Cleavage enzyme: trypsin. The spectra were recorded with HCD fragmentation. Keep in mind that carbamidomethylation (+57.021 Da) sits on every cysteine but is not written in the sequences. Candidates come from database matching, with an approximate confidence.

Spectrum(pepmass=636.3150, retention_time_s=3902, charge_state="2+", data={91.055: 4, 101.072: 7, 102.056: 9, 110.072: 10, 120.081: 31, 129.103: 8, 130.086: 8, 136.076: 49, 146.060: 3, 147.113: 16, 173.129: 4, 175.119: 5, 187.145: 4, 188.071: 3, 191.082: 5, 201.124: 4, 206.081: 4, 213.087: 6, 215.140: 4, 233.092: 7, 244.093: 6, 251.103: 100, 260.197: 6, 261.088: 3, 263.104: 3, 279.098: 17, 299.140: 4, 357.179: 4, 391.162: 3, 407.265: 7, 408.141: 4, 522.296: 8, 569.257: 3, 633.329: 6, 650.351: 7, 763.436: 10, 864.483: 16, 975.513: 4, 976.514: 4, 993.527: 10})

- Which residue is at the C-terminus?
  Lysine [K].

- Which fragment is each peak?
  - immonium Q, 101.072
- immonium E, 102.056
- immonium F, 120.081
- y1-H2O, 129.103
- y1-NH3, 130.086
- immonium Y, 136.076
- y1, 147.113
- internal TL-CO, 187.145
- internal TL, 215.140
- internal QD, 244.093
- a2, 251.103
- y2, 260.197
- b2-H2O, 261.088
- internal DF, 263.104
- b2, 279.098
- internal LQD, 357.179
- internal QDF, 391.162
- y3, 407.265
- b3, 408.141
- y4, 522.296
- y5-NH3, 633.329
- y5, 650.351
- y6, 763.436
- y7, 864.483
- y8-H2O, 975.513
- y8-H2O isotope, 976.514
- y8, 993.527

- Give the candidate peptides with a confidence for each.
  DYETLQDFLK (prob. 99%)

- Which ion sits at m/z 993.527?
  m/z: 993.527 | Ion: y8 | Description: the last 8 residues (ETLQDFLK), charge 1+

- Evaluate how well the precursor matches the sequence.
  Calculation gives m/z 636.3113, hence an error of +5.7 ppm.